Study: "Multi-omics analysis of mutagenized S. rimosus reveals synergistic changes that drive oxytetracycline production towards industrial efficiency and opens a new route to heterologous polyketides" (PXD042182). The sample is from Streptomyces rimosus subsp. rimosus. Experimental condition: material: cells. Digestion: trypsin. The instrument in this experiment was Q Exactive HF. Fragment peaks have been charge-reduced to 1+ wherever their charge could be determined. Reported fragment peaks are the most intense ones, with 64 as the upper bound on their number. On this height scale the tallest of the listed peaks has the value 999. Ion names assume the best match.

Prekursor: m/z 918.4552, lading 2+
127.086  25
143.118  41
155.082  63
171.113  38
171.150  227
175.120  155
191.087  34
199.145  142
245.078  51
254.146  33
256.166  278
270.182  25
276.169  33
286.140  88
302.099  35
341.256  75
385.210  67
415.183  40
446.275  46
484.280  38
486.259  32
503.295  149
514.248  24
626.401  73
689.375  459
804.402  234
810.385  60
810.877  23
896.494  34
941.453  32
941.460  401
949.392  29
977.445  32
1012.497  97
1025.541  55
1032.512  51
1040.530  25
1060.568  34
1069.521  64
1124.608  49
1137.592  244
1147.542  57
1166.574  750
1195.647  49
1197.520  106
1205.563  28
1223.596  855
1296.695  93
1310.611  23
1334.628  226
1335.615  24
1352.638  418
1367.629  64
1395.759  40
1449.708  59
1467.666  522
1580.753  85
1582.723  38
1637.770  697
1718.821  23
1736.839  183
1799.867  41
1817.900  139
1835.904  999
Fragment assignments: 175.120 y1, 276.169 y2, 446.275 y4, 503.295 y5, 689.375 y6, 804.402 y7, 941.460 y8, 1012.497 y9, 1069.521 y10, 1166.574 y11, 1223.596 y12, 1352.638 y13, 1467.666 y14, 1580.753 y15, 1637.770 y16, 1736.839 y17, 199.145 b2, 256.166 b3, 484.280 b5, 1032.512 b11, 1147.542 b12, 1334.628 y13-H2O, 1335.615 y13-NH3, 810.385 y16-H2O++, 810.877 y16-NH3++, 1718.821 y17-H2O, 171.150 a2, 1835.904 precursor, 127.086 int. GP-CO, 143.118 int. GL-CO, 155.082 int. GP, 171.113 int. GL, 245.078 int. DE, 270.182 int. VGL, 286.140 int. GLD, 302.099 int. DEG, 385.210 int. VGLD, 415.183 int. GLDE
Best hit: VVGLDEGPGAHDWGGLTR
Confidence: 99%
Modifications: none; Precursor error: -0.2 ppm; Order taken from the database: G15-L16